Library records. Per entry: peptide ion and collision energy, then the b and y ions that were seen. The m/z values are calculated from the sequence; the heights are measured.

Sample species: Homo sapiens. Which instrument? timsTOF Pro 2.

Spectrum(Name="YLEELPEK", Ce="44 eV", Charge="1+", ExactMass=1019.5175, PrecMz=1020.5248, MZ=np.array([373.208,486.292,535.240,615.335,648.324,744.377,745.377]), h=np.array([100,6,74,68,68,15,39]), ion=["y3","y4","b4","y5","b5","y6","b6"])

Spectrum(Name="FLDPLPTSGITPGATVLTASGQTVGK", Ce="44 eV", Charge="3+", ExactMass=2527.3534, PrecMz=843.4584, MZ=np.array([261.160,376.187,404.250,473.239,532.309,586.324,589.330,676.362,683.376,747.400,784.424,829.460,848.447,928.477,961.531,972.026,1028.568,1041.562,1060.600,1142.609,1232.684,1386.759]), h=np.array([56,39,39,75,42,40,68,100,39,46,56,44,75,61,37,54,48,52,24,39,59,19]), ion=["b2","b3","y4","b4","y5","b5","y6","y7","b6","y8","b7","y18(2+)","y9","b9","y10","y21(2+)","y22(2+)","b10","y11","b11","y13","y15"])

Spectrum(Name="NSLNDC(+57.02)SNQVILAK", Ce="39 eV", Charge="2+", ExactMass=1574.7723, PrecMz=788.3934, MZ=np.array([331.234,444.318,544.236,704.267,872.520,1132.469,1147.578,1261.620,1374.705]), h=np.array([100,51,47,43,83,62,55,50,33]), ion=["y3","y4","b5","b6","y8","b10","y10","y11","y12"])

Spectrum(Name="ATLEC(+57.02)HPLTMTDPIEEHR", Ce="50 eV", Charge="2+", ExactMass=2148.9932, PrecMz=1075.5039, MZ=np.array([312.178,415.219,441.220,570.263,575.249,712.308,780.400,809.361,895.427,922.445,996.474,1023.493,1127.515,1154.533,1370.608,1438.699]), h=np.array([59,39,100,30,45,37,42,27,42,37,33,16,42,32,31,52]), ion=["y2","b4","y3","y4","b5","b6","y6","b7","y7","b8","y8","b9","y9","b10","b12","y12"])